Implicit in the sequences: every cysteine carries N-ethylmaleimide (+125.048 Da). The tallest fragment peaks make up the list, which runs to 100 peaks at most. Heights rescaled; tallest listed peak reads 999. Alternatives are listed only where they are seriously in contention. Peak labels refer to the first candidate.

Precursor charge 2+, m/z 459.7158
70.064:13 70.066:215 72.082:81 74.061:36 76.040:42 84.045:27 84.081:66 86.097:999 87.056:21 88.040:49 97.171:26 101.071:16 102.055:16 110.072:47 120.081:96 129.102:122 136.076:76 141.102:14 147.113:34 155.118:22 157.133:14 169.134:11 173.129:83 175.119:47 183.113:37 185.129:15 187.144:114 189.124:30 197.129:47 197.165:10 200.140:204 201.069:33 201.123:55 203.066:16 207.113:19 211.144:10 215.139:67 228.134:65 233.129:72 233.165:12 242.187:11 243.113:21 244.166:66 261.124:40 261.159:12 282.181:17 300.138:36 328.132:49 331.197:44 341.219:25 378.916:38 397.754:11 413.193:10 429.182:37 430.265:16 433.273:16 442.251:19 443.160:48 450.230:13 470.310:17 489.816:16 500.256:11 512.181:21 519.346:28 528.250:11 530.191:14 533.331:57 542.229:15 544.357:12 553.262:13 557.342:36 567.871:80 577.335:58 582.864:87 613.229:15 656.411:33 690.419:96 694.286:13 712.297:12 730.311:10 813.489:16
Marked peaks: y1 +G (76.040), y2 +L (189.124), b2 +TV (201.123), b3 +C (429.182), b4 +V (528.250), b6 +DS (730.311), b2-H2O (183.113), b6-H2O (712.297), a1 (74.061), a2 (173.129), a4 (500.256), internal CVD (443.160), internal CVDS (530.191), internal VCVD (542.229), V immonium (72.082), L/I immonium (86.097), D immonium (88.040)
Call: TVCVDSLG
How sure: 0.98
Modified residues: only the fixed ones; Elemental formula: C38H63N9O15S; Calculated monoisotopic mass: 917.4164 Da; Error: +0.7 ppm; Share of listed intensity explained: 38%; From protein: Adenylyl cyclase-associated protein (capt, Q9VPX6); Location: 776-783

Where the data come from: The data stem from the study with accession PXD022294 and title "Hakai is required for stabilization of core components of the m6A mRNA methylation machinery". The sample under study is from Drosophila melanogaster. Recorded for this sample: strain: S2R+; material: cells; genotype: control knockdown (lacZ dsRNA). Proteins were digested with trypsin. The instrument was Q Exactive Plus, and the fragmentation method was HCD.